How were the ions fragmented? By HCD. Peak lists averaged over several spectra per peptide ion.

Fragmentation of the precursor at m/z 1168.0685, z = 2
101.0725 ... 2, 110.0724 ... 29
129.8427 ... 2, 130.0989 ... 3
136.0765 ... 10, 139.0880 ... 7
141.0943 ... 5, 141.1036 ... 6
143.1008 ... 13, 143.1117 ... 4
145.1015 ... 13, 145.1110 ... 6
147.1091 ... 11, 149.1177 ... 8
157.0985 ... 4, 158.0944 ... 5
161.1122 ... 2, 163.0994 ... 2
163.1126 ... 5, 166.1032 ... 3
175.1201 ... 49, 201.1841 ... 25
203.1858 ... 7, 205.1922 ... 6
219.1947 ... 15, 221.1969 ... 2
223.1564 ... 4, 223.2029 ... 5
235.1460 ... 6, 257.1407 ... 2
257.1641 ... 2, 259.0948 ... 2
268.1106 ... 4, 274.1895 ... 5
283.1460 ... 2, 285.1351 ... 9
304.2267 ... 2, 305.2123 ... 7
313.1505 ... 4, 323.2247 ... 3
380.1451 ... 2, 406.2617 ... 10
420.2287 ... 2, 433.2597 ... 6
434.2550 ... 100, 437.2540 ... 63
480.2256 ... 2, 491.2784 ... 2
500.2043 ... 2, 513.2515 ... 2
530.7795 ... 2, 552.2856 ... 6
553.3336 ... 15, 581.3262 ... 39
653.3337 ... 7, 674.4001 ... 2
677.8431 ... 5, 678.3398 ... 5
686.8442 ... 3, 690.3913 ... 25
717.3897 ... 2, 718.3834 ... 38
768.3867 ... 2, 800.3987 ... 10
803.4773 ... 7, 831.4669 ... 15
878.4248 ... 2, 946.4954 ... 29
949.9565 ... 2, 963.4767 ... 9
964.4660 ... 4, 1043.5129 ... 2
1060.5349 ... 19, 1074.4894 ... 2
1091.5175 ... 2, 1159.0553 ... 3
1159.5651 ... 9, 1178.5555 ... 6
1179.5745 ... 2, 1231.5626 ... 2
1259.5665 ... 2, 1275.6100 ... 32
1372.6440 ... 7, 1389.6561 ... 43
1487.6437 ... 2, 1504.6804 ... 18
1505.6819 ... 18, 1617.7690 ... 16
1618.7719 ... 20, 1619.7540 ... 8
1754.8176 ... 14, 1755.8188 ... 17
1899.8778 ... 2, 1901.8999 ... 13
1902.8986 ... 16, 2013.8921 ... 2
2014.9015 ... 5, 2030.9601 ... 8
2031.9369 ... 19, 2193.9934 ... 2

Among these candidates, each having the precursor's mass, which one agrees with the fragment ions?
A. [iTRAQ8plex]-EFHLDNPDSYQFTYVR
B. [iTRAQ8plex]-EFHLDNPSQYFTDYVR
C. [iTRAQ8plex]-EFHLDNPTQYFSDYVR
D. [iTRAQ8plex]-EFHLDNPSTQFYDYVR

Answer: B
How many b and y ions does each candidate match? 17 for A, 24 for B, 18 for C and 19 for D.

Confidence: 99%
Fragment ions: [(175.12, "y1"), (274.19, "y2"), (437.25, "y3"), (552.29, "y4"), (653.33, "y5"), (800.40, "y6"), (963.48, "y7"), (1091.52, "y8"), (1178.56, "y9"), (1275.61, "y10"), (1389.66, "y11"), (1504.68, "y12"), (1617.77, "y13"), (1754.82, "y14"), (1901.90, "y15"), (434.26, "b1"), (581.33, "b2"), (718.38, "b3"), (831.47, "b4"), (946.50, "b5"), (1060.53, "b6"), (686.84, "b9++"), (768.39, "b10++"), (949.96, "b13++"), (158.09, "y1-NH3"), (257.16, "y2-NH3"), (420.23, "y3-NH3"), (1074.49, "y8-NH3"), (1487.64, "y12-NH3"), (1043.51, "b6-NH3"), (677.84, "b9-H2O++"), (678.34, "b9-NH3++"), (406.26, "a1"), (553.33, "a2"), (690.39, "a3"), (803.48, "a4"), (1159.06, "prec-H2O++"), (1159.57, "prec-NH3++"), (257.14, "int. FH-CO"), (285.14, "int. FH"), (313.15, "int. PSQ"), (380.15, "int. TDY"), (480.23, "int. HLDN"), (513.25, "int. FHLD"), (101.07, "Imm-Q"), (110.07, "Imm-H"), (136.08, "Imm-Y"), (305.21, "intact tag"), (964.47, "y7 iso1"), (1179.57, "y9 iso1"), (1505.68, "y12 iso1"), (1618.77, "y13 iso1"), (1619.75, "y13 iso2"), (1755.82, "y14 iso1"), (1902.90, "y15 iso1")]